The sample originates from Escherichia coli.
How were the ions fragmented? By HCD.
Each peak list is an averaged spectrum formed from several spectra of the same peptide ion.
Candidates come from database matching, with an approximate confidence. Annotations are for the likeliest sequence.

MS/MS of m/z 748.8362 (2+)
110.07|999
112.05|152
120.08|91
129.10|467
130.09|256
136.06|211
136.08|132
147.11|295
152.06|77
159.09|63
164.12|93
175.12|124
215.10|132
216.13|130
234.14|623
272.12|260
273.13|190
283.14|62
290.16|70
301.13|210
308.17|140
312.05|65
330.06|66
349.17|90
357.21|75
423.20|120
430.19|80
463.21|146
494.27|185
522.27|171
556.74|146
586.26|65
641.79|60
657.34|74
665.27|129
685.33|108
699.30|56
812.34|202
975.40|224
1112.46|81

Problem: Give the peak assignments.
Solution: 110.07 (H immonium); 120.08 (F immonium); 129.10 (y1-H2O); 130.09 (y1-NH3); 136.08 (Y immonium); 147.11 (y1); 215.10 (b2); 216.13 (y2-H2O); 234.14 (y2); 272.12 (b3); 273.13 (internal HY-CO); 301.13 (internal HY); 308.17 (internal GLH); 349.17 (y3); 423.20 (internal DGLH); 463.21 (y4); 494.27 (a5); 522.27 (b5); 556.74 (y9 2+); 641.79 (y11 2+); 657.34 (a6); 665.27 (y6); 685.33 (b6); 699.30 (y12 2+); 812.34 (y7); 975.40 (y8); 1112.46 (y9)

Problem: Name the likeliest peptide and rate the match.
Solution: VDGLHYFSDNDSK
Probability: 99%

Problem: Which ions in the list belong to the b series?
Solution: b2, b3, b5 and b6.

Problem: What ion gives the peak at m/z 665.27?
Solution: At m/z 665.27: y6, corresponding to the last 6 residues (SDNDSK), charge 1+.